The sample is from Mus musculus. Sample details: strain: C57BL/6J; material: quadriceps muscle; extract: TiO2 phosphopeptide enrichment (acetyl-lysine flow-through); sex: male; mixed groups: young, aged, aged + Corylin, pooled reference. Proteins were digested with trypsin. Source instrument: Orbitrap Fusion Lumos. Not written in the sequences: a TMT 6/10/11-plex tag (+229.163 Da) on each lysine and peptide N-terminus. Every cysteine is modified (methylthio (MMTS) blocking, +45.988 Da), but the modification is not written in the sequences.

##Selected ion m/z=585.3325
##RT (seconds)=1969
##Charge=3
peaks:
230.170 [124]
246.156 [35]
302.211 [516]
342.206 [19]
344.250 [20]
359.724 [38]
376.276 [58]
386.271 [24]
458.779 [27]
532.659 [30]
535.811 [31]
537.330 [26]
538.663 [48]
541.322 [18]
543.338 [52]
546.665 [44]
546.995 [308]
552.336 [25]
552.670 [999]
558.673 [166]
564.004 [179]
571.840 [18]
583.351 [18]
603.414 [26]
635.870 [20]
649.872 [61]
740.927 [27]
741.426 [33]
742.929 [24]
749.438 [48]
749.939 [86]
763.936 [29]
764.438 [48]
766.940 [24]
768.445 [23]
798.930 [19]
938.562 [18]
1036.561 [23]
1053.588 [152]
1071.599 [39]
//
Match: RQS(+79.97)LIEDARK, probability 95%
Mods: phosphorylation on S3 | Mass error: +5.9 ppm | Precursor neutral mass: 1752.976 Da
Fragment matches: 230.170 = whole tag | 302.211 = y3^2+ | 359.724 = y4^2+ | 376.276 = y1 | 386.271 = b1 | 537.330 = y7^2+ | 552.670 = precursor-98^3+ | 571.840 = y8-98^2+ | 583.351 = b3-98 | 603.414 = y3 | 635.870 = y9-98^2+ | 938.562 = b6-98 | 1053.588 = b7-98